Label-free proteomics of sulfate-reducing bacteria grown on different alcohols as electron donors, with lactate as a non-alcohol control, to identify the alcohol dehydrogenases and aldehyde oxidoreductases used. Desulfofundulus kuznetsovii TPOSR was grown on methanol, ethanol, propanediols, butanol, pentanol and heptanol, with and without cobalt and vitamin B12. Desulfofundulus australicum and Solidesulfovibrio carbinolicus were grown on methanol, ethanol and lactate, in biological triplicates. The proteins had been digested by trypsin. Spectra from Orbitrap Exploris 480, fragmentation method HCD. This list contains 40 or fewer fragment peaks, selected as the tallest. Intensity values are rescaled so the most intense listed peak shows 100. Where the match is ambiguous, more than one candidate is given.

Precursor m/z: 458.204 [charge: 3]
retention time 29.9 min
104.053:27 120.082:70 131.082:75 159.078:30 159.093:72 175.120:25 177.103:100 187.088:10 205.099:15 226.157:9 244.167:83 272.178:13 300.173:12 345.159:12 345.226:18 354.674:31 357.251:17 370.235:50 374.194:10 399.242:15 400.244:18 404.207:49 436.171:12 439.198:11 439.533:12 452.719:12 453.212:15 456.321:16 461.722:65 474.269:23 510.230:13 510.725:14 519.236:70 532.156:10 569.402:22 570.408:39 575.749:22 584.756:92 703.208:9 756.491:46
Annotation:
a2	177.103
y10++	584.756
immonium F	120.082
y9++	519.236
y8++	461.722
immonium M	104.053
y1	175.120
y4	474.269
y10-H2O++	575.749
y3	345.226
b2	205.099
y8-NH3++	453.212
y9-NH3++	510.725
y9-H2O++	510.230
y11+++ isotope	439.533
y8-H2O++	452.719
y11+++	439.198
b2-H2O	187.088
b6	703.208
Peptide: GFMDDVPVEAVR + a calcium ion in place of two protons (+37.947 Da) (site open) - 90%
Source protein: ATP synthase subunit alpha (atpA, A0A4P6HP40); Protein positions: 443-454